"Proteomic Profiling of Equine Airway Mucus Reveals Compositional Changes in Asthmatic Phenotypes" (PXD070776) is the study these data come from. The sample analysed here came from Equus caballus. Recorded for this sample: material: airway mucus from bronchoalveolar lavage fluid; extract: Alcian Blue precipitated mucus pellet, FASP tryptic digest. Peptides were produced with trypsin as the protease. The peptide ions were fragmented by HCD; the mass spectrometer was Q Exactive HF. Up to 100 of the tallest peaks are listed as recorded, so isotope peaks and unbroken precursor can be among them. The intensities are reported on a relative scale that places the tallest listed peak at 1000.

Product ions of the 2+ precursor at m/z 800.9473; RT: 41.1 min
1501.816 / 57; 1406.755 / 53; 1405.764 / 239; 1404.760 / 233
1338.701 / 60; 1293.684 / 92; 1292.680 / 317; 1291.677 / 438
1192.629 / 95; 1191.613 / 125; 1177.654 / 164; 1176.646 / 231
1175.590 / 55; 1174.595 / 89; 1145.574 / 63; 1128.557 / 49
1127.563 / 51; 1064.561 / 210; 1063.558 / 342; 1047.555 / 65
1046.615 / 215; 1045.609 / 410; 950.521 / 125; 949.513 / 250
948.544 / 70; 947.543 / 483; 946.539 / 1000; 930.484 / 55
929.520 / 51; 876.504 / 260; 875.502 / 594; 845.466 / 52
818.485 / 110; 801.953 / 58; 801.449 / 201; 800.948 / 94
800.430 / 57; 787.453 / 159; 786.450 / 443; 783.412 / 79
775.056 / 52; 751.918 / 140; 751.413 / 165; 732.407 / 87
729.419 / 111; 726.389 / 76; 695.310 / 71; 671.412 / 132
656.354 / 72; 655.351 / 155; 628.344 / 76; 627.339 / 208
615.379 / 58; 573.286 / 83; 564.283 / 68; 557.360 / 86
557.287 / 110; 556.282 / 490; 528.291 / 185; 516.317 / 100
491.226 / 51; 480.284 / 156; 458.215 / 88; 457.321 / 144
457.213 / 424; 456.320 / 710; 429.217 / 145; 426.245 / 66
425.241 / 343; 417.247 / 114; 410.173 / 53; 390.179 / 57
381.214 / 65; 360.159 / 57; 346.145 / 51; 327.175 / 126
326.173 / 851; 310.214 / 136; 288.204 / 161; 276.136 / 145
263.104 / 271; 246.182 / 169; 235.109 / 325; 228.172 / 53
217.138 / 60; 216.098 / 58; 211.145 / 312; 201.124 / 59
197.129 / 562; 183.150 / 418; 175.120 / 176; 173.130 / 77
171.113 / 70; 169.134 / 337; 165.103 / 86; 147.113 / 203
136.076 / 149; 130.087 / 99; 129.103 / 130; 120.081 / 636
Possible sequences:
1) VPLDMVAGFNTPLVK: 99%
Mods: none | Precursor mass error: +6.6 ppm | Share of listed intensity explained: 71% | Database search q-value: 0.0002 | Stretches of unproven order: N10-T11, P12-L13
Fragment ions: immonium F 120.081, y1-H2O 129.103, y1-NH3 130.087, y1 147.113, a2 169.134, int(VA) 171.113, int(PL-CO) 183.150, b2 197.129, int(PL) 211.145, int(NT) 216.098, y2-H2O 228.172, y2 246.182, int(AGF) 276.136, b3 310.214, int(PLD) 326.173, int(PLD) M+1 327.175, int(DMV) 346.145, int(LDM) 360.159, int(AGFN) 390.179, b4 425.241, b4 M+1 426.245, y4 456.320, int(PLDM) 457.213, y4 M+1 457.321, int(PLDM) M+1 458.215, a5 528.291, b5 556.282, b5 M+1 557.287, b6 655.351, b6 M+1 656.354, y6 671.412, b7 726.389, y14++ 751.413, y14++ M+1 751.918, b8 783.412, precursor++ 800.948, y7 818.485, y8 875.502, y8 M+1 876.504, y9-NH3 929.520, b9 930.484, y9 946.539, y9 M+1 947.543, y9 M+2 948.544, y10 1045.609, y10 M+1 1046.615, b11-H2O 1127.563, b11-H2O M+1 1128.557, b11 1145.574, y11 1176.646, y11 M+1 1177.654, y12 1291.677, y12 M+1 1292.680, y12 M+2 1293.684, y13 1404.760, y13 M+1 1405.764, y14 1501.816